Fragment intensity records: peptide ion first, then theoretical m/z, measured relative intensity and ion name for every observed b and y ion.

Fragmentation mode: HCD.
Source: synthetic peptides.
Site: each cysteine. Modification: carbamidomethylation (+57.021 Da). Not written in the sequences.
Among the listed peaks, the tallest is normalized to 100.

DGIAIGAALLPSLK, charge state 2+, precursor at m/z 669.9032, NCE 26
147.113 2 y1
173.056 1 b2
260.197 1 y2
286.140 38 b3
347.229 1 y3
357.177 68 b4
444.282 42 y4
470.261 19 b5
491.818 2 y10^2
527.282 3 b6
527.337 2 y11^2
557.366 13 y5
583.879 1 y12^2
598.320 5 b7
669.357 10 b8
670.450 12 y6
741.487 16 y7
782.441 10 b9
812.524 13 y8
869.545 100 y9
895.525 5 b10
982.630 29 y10
992.578 1 b11
1053.667 25 y11

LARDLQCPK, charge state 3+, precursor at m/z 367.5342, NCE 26
147.113 2 y1
185.128 1 b2
228.632 4 b4^2
244.166 9 y2
266.631 1 y4^2
285.174 1 b5^2
323.173 1 y5^2
341.230 1 b3
349.203 1 b6^2
404.196 9 y3
429.219 1 b7^2
456.257 6 b4
458.737 12 y7^2
494.256 100 y8^2
532.255 4 y4
569.341 3 b5
645.339 1 y5
697.399 1 b6
760.366 1 y6

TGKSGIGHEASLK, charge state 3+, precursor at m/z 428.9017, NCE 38
147.113 100 y1
159.076 28 b2
260.197 16 y2
342.687 21 y6^2
347.229 9 y3
369.698 26 b8^2
371.198 27 y7^2
374.203 5 b4
418.266 35 y4
434.220 29 b9^2
456.251 17 y9^2
469.738 6 b10^2
499.767 16 y10^2
547.309 33 y5
601.330 8 b7
684.367 10 y6
741.389 40 y7
911.495 9 y9
998.527 9 y10

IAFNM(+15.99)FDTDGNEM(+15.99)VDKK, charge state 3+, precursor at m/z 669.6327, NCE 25
147.113 6 y1
185.128 57 b2
275.208 22 y2
318.673 1 y5^2
332.197 6 b3
383.194 1 y6^2
390.235 4 y3
440.216 1 y7^2
446.240 3 b4
468.726 14 y8^2
489.303 2 y4
526.240 3 y9^2
576.764 11 y10^2
593.275 5 b5
634.277 13 y11^2
636.339 4 y5
707.811 34 y12^2
740.344 2 b6
765.381 3 y6
781.329 28 y13^2
838.351 53 y14^2
855.371 3 b7
879.424 2 y7
911.885 100 y15^2
930.893 1 b16^2
936.445 8 y8
947.403 56 y16^2
956.418 1 b8
1051.472 3 y9
1071.445 2 b9
1128.467 1 b10
1152.520 4 y10
1267.547 3 y11
1371.552 1 b12
1414.615 2 y12

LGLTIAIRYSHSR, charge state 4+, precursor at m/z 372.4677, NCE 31
171.113 21 b2
175.119 26 y1
262.151 4 y2
284.197 2 b3
458.593 2 y12^3
459.749 14 y7^2
486.242 6 y4
495.267 90 y8^2
551.809 50 y9^2
602.333 100 y10^2
649.305 7 y5

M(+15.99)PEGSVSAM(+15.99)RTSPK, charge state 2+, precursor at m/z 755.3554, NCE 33
147.113 26 y1
244.166 86 y2
245.095 58 b2
374.138 42 b3
588.346 23 y5
633.311 31 y12^2
681.838 38 y13^2
806.419 36 y7
893.451 100 y8
992.519 45 y9
1079.551 45 y10
1136.573 88 y11
1265.615 21 y12

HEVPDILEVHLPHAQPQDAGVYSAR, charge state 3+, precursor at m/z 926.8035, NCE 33
175.119 7 y1
246.156 2 y2
267.109 100 b2
333.188 2 y3
366.177 59 b3
496.251 4 y4
532.262 4 y10^2
578.257 4 b5
585.301 7 b10^2
641.843 2 b11^2
652.341 4 y6
691.341 7 b6
700.339 3 y13^2
723.378 34 y7
748.866 15 y14^2
804.425 21 b7
838.405 4 y8
873.937 3 y16^2
923.471 4 y17^2
933.468 7 b8
966.464 2 y9
1032.536 9 b9
1063.517 35 y10
1191.575 6 y11
1207.117 3 y22^2
1262.612 11 y12
1282.679 4 b11
1399.671 3 y13
1496.724 32 y14
1609.808 4 y15
1746.867 2 y16

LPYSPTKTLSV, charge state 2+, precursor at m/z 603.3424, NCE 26
118.086 5 y1
205.118 27 y2
211.144 25 b2
318.202 2 y3
373.226 11 y7^2
374.207 13 b3
416.742 2 y8^2
419.250 1 y4
444.745 4 b8^2
461.239 23 b4
498.274 5 y9^2
501.287 8 b9^2
544.803 13 b10^2
546.800 100 y10^2
648.393 4 y6
659.340 2 b6
745.445 51 y7
787.435 5 b7
832.477 41 y8
888.483 9 b8
995.541 42 y9
1001.567 23 b9
1088.599 7 b10
1092.594 8 y10